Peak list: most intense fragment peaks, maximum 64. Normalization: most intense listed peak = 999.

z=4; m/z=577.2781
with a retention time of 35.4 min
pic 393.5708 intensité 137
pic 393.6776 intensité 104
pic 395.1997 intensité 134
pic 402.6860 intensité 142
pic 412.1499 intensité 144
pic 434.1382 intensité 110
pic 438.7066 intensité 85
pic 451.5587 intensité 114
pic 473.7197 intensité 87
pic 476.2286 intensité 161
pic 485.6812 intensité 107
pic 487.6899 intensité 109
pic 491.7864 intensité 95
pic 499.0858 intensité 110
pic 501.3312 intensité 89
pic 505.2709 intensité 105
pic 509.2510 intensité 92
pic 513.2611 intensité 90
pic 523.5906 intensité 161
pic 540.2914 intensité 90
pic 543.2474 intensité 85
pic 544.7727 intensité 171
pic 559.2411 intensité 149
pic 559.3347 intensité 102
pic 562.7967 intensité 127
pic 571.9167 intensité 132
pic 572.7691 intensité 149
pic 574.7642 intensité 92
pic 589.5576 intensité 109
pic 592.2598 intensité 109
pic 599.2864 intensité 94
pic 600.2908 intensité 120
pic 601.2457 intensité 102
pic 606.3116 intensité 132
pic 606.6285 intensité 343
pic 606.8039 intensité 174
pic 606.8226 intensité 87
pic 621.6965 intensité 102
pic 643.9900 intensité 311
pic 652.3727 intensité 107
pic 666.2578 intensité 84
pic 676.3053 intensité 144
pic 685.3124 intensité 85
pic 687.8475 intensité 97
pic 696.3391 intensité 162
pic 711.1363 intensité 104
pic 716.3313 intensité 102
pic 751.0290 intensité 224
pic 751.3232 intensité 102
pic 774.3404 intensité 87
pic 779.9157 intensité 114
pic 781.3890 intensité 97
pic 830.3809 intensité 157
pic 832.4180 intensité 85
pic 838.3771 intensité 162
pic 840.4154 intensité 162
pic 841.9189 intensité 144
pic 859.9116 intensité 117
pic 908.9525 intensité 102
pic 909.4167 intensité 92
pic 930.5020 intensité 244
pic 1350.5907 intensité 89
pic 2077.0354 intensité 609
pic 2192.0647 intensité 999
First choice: GGDFIHGFTYSGHPTC[+57.0215]AAVALK
Conf.: 90%
Mods: carbamidomethylation on C16
Monoisotopic mass: 2305.0950 Da
Explained intensity: 32%
Bond coverage: 10 of 21
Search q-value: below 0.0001
Protein match: Acetyl ornithine aminotransferase (CCNA_03233, A0A0H3CBV1)
Protein positions: 318-339
Protein's organism: Caulobacter vibrioides
Residues the ladder does not order: G7-T9, G12-H13, P14-A17, A18-K22
What each peak is:
pic 393.5708 intensité 137 = unknown
pic 393.6776 intensité 104 = unknown
pic 395.1997 intensité 134 = unknown
pic 402.6860 intensité 142 = unknown
pic 412.1499 intensité 144 = unknown
pic 434.1382 intensité 110 = unknown
pic 438.7066 intensité 85 = unknown
pic 451.5587 intensité 114 = unknown
pic 473.7197 intensité 87 = unknown
pic 476.2286 intensité 161 = unknown
pic 485.6812 intensité 107 = unknown
pic 487.6899 intensité 109 = unknown
pic 491.7864 intensité 95 = unknown
pic 499.0858 intensité 110 = unknown
pic 501.3312 intensité 89 = y5
pic 505.2709 intensité 105 = unknown
pic 509.2510 intensité 92 = unknown
pic 513.2611 intensité 90 = unknown
pic 523.5906 intensité 161 = unknown
pic 540.2914 intensité 90 = unknown
pic 543.2474 intensité 85 = unknown
pic 544.7727 intensité 171 = unknown
pic 559.2411 intensité 149 = unknown
pic 559.3347 intensité 102 = unknown
pic 562.7967 intensité 127 = y11++
pic 571.9167 intensité 132 = unknown
pic 572.7691 intensité 149 = parent-H2O++++
pic 574.7642 intensité 92 = unknown
pic 589.5576 intensité 109 = unknown
pic 592.2598 intensité 109 = unknown
pic 599.2864 intensité 94 = unknown
pic 600.2908 intensité 120 = unknown
pic 601.2457 intensité 102 = unknown
pic 606.3116 intensité 132 = y12++
pic 606.6285 intensité 343 = unknown
pic 606.8039 intensité 174 = unknown
pic 606.8226 intensité 87 = unknown
pic 621.6965 intensité 102 = unknown
pic 643.9900 intensité 311 = y18+++
pic 652.3727 intensité 107 = unknown
pic 666.2578 intensité 84 = unknown
pic 676.3053 intensité 144 = unknown
pic 685.3124 intensité 85 = unknown
pic 687.8475 intensité 97 = y13++
pic 696.3391 intensité 162 = unknown
pic 711.1363 intensité 104 = unknown
pic 716.3313 intensité 102 = unknown
pic 751.0290 intensité 224 = unknown
pic 751.3232 intensité 102 = unknown
pic 774.3404 intensité 87 = unknown
pic 779.9157 intensité 114 = unknown
pic 781.3890 intensité 97 = unknown
pic 830.3809 intensité 157 = unknown
pic 832.4180 intensité 85 = unknown
pic 838.3771 intensité 162 = unknown
pic 840.4154 intensité 162 = y16++
pic 841.9189 intensité 144 = unknown
pic 859.9116 intensité 117 = unknown
pic 908.9525 intensité 102 = y17++
pic 909.4167 intensité 92 = unknown
pic 930.5020 intensité 244 = y9
pic 1350.5907 intensité 89 = unknown
pic 2077.0354 intensité 609 = y19
pic 2192.0647 intensité 999 = y20

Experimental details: The sample under study is from Caulobacter vibrioides NA1000. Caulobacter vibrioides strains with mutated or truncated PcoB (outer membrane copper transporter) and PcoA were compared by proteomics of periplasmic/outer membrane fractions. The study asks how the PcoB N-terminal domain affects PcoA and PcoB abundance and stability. The protease here was trypsin. These spectra were measured on timsTOF Pro.